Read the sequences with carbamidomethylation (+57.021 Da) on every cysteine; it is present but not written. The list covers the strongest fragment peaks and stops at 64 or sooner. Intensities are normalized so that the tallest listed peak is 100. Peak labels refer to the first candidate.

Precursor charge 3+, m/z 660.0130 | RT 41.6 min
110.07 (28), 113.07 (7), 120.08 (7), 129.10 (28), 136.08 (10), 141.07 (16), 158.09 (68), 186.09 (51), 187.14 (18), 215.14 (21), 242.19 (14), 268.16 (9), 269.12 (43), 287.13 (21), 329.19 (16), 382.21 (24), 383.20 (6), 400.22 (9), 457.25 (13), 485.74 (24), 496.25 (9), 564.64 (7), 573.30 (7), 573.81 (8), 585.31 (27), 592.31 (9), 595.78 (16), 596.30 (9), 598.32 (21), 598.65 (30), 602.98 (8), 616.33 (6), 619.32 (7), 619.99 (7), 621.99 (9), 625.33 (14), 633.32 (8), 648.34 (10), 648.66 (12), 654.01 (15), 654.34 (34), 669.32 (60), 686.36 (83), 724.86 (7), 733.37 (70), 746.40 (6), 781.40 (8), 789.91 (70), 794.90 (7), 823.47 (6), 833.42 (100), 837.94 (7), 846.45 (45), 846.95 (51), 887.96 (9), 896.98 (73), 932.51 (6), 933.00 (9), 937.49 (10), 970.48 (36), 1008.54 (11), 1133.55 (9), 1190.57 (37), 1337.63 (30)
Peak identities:
y3+ +GPR	329.19
y4+ +Q	457.25
y5+ +Q	585.31
y6+ +T	686.36
y7+ +F	833.42
y8+ +H	970.48
y8++	485.74
y9+ +Y	1133.55
y10+ +G	1190.57
y10++	595.78
y11+ +F	1337.63
y11++	669.32
y12++ +K	733.37
y13++ +L	789.91
y14++ +L	846.45
y14+++	564.64
y15++ +T	896.98
y15+++	598.32
y16+++ +A	621.99
b2+ +NA	186.09
b3+ +T	287.13
b4+ +L	400.22
b9+	1008.54
b10++ +H	573.30
y12-NH3++	724.86
y13-NH3++	781.40
y14-NH3++	837.94
y15-H2O++	887.96
b3-H2O+	269.12
b4-H2O+	382.21
a2+	158.09
precursor-H2O+++	654.01
precursor-NH3+++	654.34
internal TL-CO	187.14
internal TL	215.14
internal LK	242.19
internal KFGY	496.25
imm H	110.07
imm F	120.08
imm Y	136.08
b10++ M+1	573.81
y15+++ M+1	598.65
y14++ M+1	846.95
Matches:
#1 NATLLKFGYHFTQQGPR (prob. 99%)
Modifications: none | Elemental formula: C91H136N26O24 | Precursor error: -2.5 ppm | Matched intensity: 86% | Bonds covered: 14 of 16 | Protein: Tropomodulin-1 (TMOD1, P28289) | Protein positions: 309-325 | Taxon: Homo sapiens

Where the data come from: Taxon: Homo sapiens. Digestion: trypsin. The fragments were produced by HCD.